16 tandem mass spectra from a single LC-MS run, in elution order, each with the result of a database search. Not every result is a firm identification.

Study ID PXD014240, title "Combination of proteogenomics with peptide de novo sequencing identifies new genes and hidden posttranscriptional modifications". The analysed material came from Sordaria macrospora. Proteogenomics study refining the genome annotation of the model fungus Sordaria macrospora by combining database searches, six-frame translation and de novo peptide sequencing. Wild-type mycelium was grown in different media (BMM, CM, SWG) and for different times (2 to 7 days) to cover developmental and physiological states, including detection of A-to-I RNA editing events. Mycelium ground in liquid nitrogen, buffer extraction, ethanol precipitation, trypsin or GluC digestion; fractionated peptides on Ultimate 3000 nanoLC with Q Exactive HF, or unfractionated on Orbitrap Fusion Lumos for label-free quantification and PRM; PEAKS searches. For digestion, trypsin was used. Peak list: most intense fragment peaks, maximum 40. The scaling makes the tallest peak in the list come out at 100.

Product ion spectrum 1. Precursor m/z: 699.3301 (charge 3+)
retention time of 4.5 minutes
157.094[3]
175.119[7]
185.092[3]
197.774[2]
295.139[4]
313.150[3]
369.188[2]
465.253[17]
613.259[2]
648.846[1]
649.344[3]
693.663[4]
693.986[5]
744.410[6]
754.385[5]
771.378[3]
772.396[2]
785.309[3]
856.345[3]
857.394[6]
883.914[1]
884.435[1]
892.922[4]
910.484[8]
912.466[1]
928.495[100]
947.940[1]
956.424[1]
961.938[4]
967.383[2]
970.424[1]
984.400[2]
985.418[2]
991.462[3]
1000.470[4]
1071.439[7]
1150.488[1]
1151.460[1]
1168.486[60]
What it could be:
#1 PSQAGDEDRPDPSPTNTRR, probable, 90%
Modified residues: none
Theoretical neutral mass: 2094.9679 Da
Taxon: Sordaria macrospora
Termini: one end was not made by the enzyme
Annotation:
ion	m/z
y1	175.119
b2	185.092
b3-H2O	295.139
b3	313.150
int(DRP)	369.188
y11 2+	648.846
y6	744.410
y8-H2O	910.484
y8	928.495
y17-NH3 2+	947.940
b11-NH3	1151.460
b11	1168.486

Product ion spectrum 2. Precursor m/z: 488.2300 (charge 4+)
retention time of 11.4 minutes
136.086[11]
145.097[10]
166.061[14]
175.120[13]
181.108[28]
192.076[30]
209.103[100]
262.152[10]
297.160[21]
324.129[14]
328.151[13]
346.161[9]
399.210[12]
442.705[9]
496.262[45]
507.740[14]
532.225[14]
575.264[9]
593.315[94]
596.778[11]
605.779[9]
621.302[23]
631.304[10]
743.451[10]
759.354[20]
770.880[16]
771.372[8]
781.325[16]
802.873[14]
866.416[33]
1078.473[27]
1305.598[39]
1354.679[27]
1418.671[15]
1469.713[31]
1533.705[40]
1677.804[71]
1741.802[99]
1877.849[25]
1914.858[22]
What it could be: unknown

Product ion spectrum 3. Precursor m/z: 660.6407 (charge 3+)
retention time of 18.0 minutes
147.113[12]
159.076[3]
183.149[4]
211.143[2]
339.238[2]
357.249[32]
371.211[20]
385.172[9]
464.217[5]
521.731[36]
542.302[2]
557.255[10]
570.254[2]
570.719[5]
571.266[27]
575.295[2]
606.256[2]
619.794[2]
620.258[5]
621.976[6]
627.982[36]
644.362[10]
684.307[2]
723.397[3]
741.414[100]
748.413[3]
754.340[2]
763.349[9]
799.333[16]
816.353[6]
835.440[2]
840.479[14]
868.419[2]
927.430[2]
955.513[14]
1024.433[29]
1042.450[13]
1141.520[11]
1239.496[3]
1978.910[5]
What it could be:
#1 TGS[Phospho]GRENDKDVPSAEPLK, probable, 90%
Modified residues: phosphorylation on S3
Theoretical neutral mass: 1978.8997 Da
Taxon: Sordaria macrospora
Annotation:
ion	m/z
y1	147.113
b2	159.076
int(PL-CO)	183.149
int(PL)	211.143
y3-H2O	339.238
y3	357.249
y7 2+	371.211
int(PSAE)	385.172
b9-H3PO4 2+	464.217
b10-H3PO4 2+	521.731
y10 2+	542.302
b10 2+	570.719
b11-H3PO4 2+	571.266
b12-H3PO4 2+	619.794
b11 2+	620.258
prec-H3PO4 3+	627.982
y6	644.362
b7-H3PO4	684.307
y7-H2O	723.397
y7	741.414
b15-H3PO4 2+	763.349
b8-H3PO4	799.333
y8	840.479
b17-H3PO4 2+	868.419
b9-H3PO4	927.430
y9	955.513
b10-H3PO4	1042.450
b11-H3PO4	1141.520
b11	1239.496

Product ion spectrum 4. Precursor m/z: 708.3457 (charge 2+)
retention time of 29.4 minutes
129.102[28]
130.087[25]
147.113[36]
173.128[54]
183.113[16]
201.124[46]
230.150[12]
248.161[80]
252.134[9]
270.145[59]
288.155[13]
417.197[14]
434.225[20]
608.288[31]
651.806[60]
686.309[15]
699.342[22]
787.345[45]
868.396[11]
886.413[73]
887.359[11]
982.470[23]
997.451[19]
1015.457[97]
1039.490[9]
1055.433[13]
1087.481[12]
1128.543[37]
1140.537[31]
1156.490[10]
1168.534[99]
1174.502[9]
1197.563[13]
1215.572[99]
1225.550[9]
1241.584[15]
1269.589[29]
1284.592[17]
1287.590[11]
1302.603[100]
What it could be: not identified

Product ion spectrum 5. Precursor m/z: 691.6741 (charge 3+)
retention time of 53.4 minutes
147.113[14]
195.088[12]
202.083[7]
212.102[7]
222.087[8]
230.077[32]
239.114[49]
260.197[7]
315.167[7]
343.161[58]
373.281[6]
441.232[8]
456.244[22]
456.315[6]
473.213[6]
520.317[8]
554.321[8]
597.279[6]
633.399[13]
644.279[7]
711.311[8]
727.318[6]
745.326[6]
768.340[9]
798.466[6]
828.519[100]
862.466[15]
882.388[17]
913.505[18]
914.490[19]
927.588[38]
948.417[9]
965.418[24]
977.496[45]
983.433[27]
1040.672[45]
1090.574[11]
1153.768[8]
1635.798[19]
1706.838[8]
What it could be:
#1 THPNFNGNTLDNDIM[Oxidation]LIK, confident, 99%
Modified residues: oxidation on M15
Theoretical neutral mass: 2071.9997 Da
Taxon: Sus scrofa
Termini: one end was not made by the enzyme
Annotation:
ion	m/z
y1	147.113
b2	239.114
y2	260.197
int(LDN)	343.161
y3	373.281
y4-CH4SO	456.315
int(PNFN)	473.213
y4	520.317
b5	597.279
y5	633.399
int(PNFNGN)	644.279
b7	768.340
y7-CH4SO	798.466
y7	862.466
b8	882.388
b9-H2O	965.418
y8	977.496
b9	983.433
y9	1090.574

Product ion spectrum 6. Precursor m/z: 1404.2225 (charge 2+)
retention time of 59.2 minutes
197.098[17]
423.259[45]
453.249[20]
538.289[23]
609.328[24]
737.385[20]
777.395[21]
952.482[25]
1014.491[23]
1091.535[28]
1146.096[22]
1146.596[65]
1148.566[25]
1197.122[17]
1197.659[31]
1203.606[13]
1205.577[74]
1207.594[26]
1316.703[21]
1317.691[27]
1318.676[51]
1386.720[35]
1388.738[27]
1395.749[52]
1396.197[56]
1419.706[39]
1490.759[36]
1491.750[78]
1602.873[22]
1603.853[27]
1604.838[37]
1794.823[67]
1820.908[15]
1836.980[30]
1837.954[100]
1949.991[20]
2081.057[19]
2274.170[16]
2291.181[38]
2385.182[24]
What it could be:
#1 GTGLSTPIN[Deamidated]QPHLATLGGPQEQADYLK, possible, 55%
#2 GTGLSTPINQ[Deamidated]PHLATLGGPQEQADYLK, unlikely, 35%
Taxon: Sordaria macrospora
Annotation for the leading candidate:
ion	m/z
y3	423.259
y4	538.289
y5	609.328
y6	737.385
b10-H2O	952.482
y9	1091.535
y21 2+	1146.096
y10	1148.566
y11	1205.577
b13	1317.691
y12	1318.676
b14	1388.738
y13	1419.706
y14	1490.759
b16	1602.873
y15	1603.853
y17-NH3	1820.908
y17	1837.954
y19	2081.057
y21-NH3	2274.170
y21	2291.181
b24	2385.182

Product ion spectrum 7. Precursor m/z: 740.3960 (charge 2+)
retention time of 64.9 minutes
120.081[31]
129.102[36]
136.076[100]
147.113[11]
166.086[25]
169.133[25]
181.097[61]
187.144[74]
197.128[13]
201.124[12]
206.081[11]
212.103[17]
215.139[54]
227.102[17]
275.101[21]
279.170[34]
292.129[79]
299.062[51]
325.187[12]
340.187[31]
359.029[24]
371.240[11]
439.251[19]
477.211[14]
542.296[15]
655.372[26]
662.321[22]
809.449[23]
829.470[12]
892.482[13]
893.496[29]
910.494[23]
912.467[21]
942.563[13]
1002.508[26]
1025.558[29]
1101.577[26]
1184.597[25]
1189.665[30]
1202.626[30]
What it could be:
#1 YQGQGKPELVTLF, likely, 70%
Annotation:
ion	m/z
Imm-F	120.081
Imm-Y	136.076
y1	166.086
b2-NH3	275.101
y2	279.170
b2	292.129
int(PEL)	340.187
b4	477.211
b6	662.321
b11-NH3	1184.597

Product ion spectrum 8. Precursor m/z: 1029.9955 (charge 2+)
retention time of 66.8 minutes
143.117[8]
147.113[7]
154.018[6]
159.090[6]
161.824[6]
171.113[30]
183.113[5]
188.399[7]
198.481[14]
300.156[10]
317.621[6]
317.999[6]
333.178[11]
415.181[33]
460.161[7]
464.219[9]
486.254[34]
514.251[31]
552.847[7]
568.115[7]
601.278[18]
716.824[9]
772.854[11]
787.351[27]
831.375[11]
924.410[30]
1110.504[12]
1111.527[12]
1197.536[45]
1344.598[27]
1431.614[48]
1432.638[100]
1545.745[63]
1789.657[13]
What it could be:
#1 GLEDVISFSSVHWHMGEK as its M+1 isotope, confident, 99%
Modified residues: none
Theoretical neutral mass: 2056.9677 Da
Taxon: Sordaria macrospora
Annotation:
ion	m/z
a2	143.117
y1	147.113
Imm-W	159.090
b2	171.113
b3	300.156
y3	333.178
b4	415.181
y4	464.219
a5	486.254
b5	514.251
y5	601.278
y13 2+	772.854
y6	787.351
y7	924.410
y9	1110.504
y10	1197.536
y11	1344.598

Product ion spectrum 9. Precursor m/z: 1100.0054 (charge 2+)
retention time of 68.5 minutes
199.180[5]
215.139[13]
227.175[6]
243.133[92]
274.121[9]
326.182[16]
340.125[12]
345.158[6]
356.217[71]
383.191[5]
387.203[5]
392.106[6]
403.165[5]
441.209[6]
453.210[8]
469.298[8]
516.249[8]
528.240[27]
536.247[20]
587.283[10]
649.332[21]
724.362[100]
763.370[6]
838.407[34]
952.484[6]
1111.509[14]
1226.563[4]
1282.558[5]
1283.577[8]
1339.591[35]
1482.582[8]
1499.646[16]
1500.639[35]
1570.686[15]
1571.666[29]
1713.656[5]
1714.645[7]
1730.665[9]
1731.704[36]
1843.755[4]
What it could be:
#1 IELLC[Carbamidomethyl]AC[Carbamidomethyl]GGNC[Carbamidomethyl]LNPVSDHIG, confident, 99%
Modified residues: carbamidomethylation on C5, carbamidomethylation on C7 and carbamidomethylation on C11
Theoretical neutral mass: 2197.9918 Da
Taxon: Sordaria macrospora
Termini: one end was not made by the enzyme
Annotation:
ion	m/z
int(LL-CO)	199.180
a2	215.139
int(LL)	227.175
b2	243.133
int(LC[Carbamidomethyl])	274.121
y3	326.182
int(SDH)	340.125
int(LC[Carbamidomethyl]A)	345.158
b3	356.217
int(LLC[Carbamidomethyl])	387.203
int(C[Carbamidomethyl]AC[Carbamidomethyl])	392.106
y4	441.209
int(SDHI)	453.210
b4	469.298
int(ELLC[Carbamidomethyl])	516.249
y5	528.240
int(PVSDH)	536.247
int(PVSDHI)	649.332
y7	724.362
y8	838.407
y10	1111.509
y13	1339.591
y14-NH3	1482.582
y14	1499.646
y15	1570.686
y16-NH3	1713.656
y16-NH3 isotope	1714.645
y17	1843.755

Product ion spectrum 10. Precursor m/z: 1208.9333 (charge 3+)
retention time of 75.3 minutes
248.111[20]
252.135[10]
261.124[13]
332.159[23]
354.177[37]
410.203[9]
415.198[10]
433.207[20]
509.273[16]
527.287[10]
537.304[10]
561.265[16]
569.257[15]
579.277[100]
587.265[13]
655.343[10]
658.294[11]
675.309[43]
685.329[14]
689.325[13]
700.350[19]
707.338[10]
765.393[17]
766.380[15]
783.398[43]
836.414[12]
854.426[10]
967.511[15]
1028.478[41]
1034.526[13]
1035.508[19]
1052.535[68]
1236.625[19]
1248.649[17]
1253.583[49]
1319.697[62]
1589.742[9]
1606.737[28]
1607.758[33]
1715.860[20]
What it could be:
#1 ELGQVQQPTAPVAPATTSELPQQPAYSQQPYATQ, probable, 90%
Modified residues: none
Theoretical neutral mass: 3623.7744 Da
Taxon: Sordaria macrospora
Termini: one end was not made by the enzyme
Annotation:
ion	m/z
int(PY)	261.124
int(PAY)	332.159
int(QQP)	354.177
b4-H2O	410.203
int(PYAT)	433.207
b5-H2O	509.273
b5	527.287
int(PTAPVA)	537.304
y5-H2O	561.265
y5	579.277
int(PATTSE)	587.265
b6	655.343
int(PAYSQQ)	675.309
int(PQQPAY)	685.329
y6-H2O	689.325
y6	707.338
b7-H2O	765.393
b7-NH3	766.380
b7	783.398
b10-H2O	1034.526
b10-NH3	1035.508
b10	1052.535
b12	1248.649
y11	1253.583
b13	1319.697
y14-NH3	1589.742
y14	1606.737

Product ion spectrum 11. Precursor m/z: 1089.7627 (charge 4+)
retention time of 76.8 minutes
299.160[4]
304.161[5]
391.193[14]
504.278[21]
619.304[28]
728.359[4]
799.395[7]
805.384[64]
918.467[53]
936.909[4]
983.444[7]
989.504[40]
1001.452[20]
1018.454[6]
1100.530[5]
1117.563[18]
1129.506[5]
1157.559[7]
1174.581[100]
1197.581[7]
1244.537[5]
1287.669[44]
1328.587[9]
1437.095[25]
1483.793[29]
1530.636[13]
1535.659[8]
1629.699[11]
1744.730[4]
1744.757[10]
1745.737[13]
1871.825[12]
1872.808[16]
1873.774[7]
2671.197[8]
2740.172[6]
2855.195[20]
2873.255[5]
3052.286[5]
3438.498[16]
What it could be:
#1 IEEQNLN[Ammonia-loss]GHYFSDVDQPGKETSQASDPVLGQALWDLSER, unlikely, 15%
#2 IEEQN[Ammonia-loss]LNGHYFSDVDQPGKETSQASDPVLGQALWDLSER, unlikely, 15%
Same sequence; the site is what is uncertain.
Annotation for the leading candidate:
ion	m/z
y2	304.161
y3	391.193
y4	504.278
y5	619.304
y6	805.384
y7	918.467
b16 2+	936.909
y8	989.504
b9	1018.454
y9-NH3	1100.530
y9	1117.563
y10-NH3	1157.559
y10	1174.581
y11	1287.669
b11	1328.587
y13	1483.793
b13	1530.636
b14	1629.699
b15	1744.757
b16	1872.808
b24	2671.197
b26	2873.255

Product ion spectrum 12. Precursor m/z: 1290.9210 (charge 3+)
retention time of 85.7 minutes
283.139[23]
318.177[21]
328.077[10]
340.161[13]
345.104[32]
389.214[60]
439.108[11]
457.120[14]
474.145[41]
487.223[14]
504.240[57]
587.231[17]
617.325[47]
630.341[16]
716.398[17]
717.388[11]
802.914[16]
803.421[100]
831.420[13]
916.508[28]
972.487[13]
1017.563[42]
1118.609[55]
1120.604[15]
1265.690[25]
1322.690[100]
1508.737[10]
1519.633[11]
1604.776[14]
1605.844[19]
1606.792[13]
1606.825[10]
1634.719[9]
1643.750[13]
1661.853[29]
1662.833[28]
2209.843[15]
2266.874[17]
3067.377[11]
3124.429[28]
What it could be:
#1 DNDELC[Carbamidomethyl]GPYEVHSSWSGQFGPGQGFTTLSVIDAGNK as its M+1 isotope, probable, 90%
Modified residues: carbamidomethylation on C6
Theoretical neutral mass: 3868.7275 Da
Taxon: Sordaria macrospora
Annotation:
ion	m/z
int(PGQ)	283.139
y3	318.177
b3-NH3	328.077
int(GPGQ)	340.161
b3	345.104
y4	389.214
b4-NH3	457.120
b4	474.145
y5-NH3	487.223
y5	504.240
b5	587.231
y6	617.325
y7	716.398
y16 2+	802.914
y8	803.421
y17 2+	831.420
y9	916.508
y10	1017.563
y11	1118.609
y12	1265.690
y13	1322.690
y17	1661.853

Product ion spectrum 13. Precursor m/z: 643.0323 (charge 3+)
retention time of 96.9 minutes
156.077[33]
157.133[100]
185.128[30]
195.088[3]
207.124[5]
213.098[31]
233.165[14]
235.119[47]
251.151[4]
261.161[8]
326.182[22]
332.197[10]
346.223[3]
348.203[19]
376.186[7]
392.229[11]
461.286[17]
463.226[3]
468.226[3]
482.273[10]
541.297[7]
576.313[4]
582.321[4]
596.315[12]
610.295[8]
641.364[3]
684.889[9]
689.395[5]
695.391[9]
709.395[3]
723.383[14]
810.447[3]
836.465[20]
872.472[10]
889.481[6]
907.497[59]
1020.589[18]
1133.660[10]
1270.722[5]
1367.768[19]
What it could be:
#1 AIFLDPHLLPTLNGVLGH, confident, 99%
Modified residues: none
Theoretical neutral mass: 1926.0727 Da
Taxon: Sordaria macrospora
Termini: one end was not made by the enzyme
Annotation:
ion	m/z
y1	156.077
a2	157.133
b2	185.128
y2-H2O	195.088
int(PH-CO)	207.124
y2	213.098
int(IF-CO)	233.165
int(PH)	235.119
int(HL)	251.151
int(IF)	261.161
y3	326.182
b3	332.197
int(PHL)	348.203
int(FLD)	376.186
int(PHLL)	461.286
int(LDPH)	463.226
y5	482.273
int(PTLNGV)	582.321
y6	596.315
y7	709.395
y8	810.447
b8-H2O	889.481
b8	907.497
b9	1020.589
y11	1133.660
y12	1270.722
y13	1367.768

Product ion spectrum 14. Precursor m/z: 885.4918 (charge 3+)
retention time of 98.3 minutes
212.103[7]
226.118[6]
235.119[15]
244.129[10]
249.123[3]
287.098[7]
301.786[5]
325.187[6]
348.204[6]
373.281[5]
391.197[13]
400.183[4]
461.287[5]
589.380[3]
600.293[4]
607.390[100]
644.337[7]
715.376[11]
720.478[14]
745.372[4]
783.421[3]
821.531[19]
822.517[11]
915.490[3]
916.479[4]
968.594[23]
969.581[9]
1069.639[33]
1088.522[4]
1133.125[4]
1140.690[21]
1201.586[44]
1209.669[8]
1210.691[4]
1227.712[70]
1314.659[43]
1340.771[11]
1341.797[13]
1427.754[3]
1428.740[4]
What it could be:
#1 DKFPNLSLN[Deamidated]GNIISATFTIPHLLK, possible, 55%
#2 DKFPNLSLNGN[Deamidated]IISATFTIPHLLK, unlikely, 35%
Same sequence; the site is what is uncertain.
Taxon: Sordaria macrospora
Annotation for the leading candidate:
ion	m/z
int(PN)	212.103
b2-H2O	226.118
int(PH)	235.119
b2	244.129
int(TF)	249.123
int(N[Deamidated]GN)	287.098
int(PNL)	325.187
int(IPH)	348.204
y3	373.281
b3	391.197
int(LN[Deamidated]GN)	400.183
int(IPHL)	461.287
y5	607.390
b6	715.376
y6	720.478
y7	821.531
b8	915.490
y8	968.594
y9	1069.639
y10	1140.690
b11	1201.586
y11-NH3	1210.691
y11	1227.712
b12	1314.659
b13	1427.754

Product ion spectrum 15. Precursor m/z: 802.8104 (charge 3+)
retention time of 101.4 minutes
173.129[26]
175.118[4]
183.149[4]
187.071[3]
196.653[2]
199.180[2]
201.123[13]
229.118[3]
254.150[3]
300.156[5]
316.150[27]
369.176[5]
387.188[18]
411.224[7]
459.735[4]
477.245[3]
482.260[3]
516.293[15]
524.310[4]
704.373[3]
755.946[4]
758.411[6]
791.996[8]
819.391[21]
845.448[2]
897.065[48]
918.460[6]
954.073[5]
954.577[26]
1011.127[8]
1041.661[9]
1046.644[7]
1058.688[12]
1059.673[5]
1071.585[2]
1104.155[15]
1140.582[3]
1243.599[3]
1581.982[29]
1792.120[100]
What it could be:
#1 SLDAIDPIPALELPPPIIPLRR, probable, 90%
Modified residues: none
Theoretical neutral mass: 2405.4046 Da
Taxon: Sordaria macrospora
Termini: one end was not made by the enzyme
Annotation:
ion	m/z
a2	173.129
y1	175.118
int(DA)	187.071
b2	201.123
int(LD)	229.118
int(LDA)	300.156
b3	316.150
b4-H2O	369.176
b4	387.188
int(PALE)	411.224
b5-H2O	482.260
int(PALEL)	524.310
y17 2+	954.073
y9-NH3	1041.661
y9	1058.688
y14	1581.982
y16	1792.120

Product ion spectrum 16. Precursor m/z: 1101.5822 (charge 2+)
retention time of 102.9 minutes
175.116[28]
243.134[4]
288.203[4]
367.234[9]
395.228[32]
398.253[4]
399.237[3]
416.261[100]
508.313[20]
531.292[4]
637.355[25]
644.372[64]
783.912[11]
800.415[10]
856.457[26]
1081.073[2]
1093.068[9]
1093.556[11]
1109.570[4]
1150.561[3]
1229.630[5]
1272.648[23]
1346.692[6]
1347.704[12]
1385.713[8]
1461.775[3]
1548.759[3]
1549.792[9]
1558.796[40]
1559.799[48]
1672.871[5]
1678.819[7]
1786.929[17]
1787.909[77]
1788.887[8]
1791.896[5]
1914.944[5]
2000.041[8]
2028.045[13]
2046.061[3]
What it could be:
#1 [Glu->pyro-Glu]-EVALLEYIYNRPDIDQLR, likely, 70%
Annotation:
ion	m/z
y1	175.116
int(LE)	243.134
y2	288.203
a4	367.234
b4	395.228
y3-H2O	398.253
y3-NH3	399.237
y3	416.261
b5	508.313
y4	531.292
b6	637.355
y5	644.372
b7	800.415
y7	856.457
prec-NH3 2+	1093.068
y9-NH3	1109.570
y10-NH3	1272.648
b11	1346.692
y11-NH3	1385.713
y12-NH3	1548.759
b13	1558.796
b13 isotope	1559.799
b15	1786.929
b16	1914.944
a17	2000.041
b17	2028.045